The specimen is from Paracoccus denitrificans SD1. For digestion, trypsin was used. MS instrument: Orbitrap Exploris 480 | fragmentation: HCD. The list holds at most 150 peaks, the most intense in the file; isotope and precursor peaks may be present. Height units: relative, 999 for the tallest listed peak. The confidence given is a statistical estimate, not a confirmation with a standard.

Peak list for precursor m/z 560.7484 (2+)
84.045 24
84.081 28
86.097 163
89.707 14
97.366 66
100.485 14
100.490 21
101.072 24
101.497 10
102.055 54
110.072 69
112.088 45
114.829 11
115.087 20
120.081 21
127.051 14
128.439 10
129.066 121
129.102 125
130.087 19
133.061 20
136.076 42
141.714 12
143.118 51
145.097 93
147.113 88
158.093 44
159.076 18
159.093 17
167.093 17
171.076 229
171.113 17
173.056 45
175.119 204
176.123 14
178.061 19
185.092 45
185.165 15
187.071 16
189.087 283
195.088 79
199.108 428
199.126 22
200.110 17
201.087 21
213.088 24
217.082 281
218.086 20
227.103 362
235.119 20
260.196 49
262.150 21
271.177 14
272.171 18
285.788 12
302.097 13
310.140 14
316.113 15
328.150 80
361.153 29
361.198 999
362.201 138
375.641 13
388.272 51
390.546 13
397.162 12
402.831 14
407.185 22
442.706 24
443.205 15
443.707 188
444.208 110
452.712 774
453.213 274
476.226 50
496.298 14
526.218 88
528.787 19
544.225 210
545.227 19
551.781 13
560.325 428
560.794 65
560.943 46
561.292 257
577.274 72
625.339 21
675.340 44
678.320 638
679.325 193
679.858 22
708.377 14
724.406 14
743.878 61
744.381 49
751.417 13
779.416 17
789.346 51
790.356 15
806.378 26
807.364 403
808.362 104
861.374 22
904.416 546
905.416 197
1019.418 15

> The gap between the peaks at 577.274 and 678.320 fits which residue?
With a residue mass of 101.048, threonine (T) matches the gap of 101.046.

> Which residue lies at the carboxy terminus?
R, arginine.

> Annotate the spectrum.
{"175.119": "y1 +R", "361.198": "y2 +W", "476.226": "y3 +D", "577.274": "y4 +T", "678.320": "y5 +T", "807.364": "y6 +E", "904.416": "y7 +P", "452.712": "y7^2+", "217.082": "b2 +TD", "544.225": "b5 +PET", "158.093": "y1-NH3", "789.346": "y6-H2O", "443.707": "y7-H2O^2+", "526.218": "b5-H2O", "189.087": "a2", "185.092": "internal-DP-CO", "199.108": "internal-PE-CO", "213.088": "internal-DP", "227.103": "internal-PE", "310.140": "internal-PET-H2O", "328.150": "internal-PET", "84.045": "Imm-E-H2O", "102.055": "Imm-E", "112.088": "Imm-R-NH3", "159.093": "Imm-W", "176.123": "y1 isotope", "200.110": "internal-PE-CO isotope", "218.086": "b2 isotope", "362.201": "y2 isotope", "444.208": "y7-H2O^2+ isotope", "453.213": "y7^2+ isotope", "545.227": "b5 isotope", "679.325": "y5 isotope", "790.356": "y6-H2O isotope", "808.362": "y6 isotope", "905.416": "y7 isotope"}

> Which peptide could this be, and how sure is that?
TDPETTDWR, probability 99%

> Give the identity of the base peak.
The peak at m/z 361.198 is the ion y2, which here means the last 2 residues (WR), charge 1+.

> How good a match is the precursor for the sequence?
By calculation the m/z is 560.7489, which means an error of -0.9 ppm.

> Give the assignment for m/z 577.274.
The peak at m/z 577.274 belongs to y4, i.e. the last 4 residues (TDWR), charge 1+.

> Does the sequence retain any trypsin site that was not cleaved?
None present.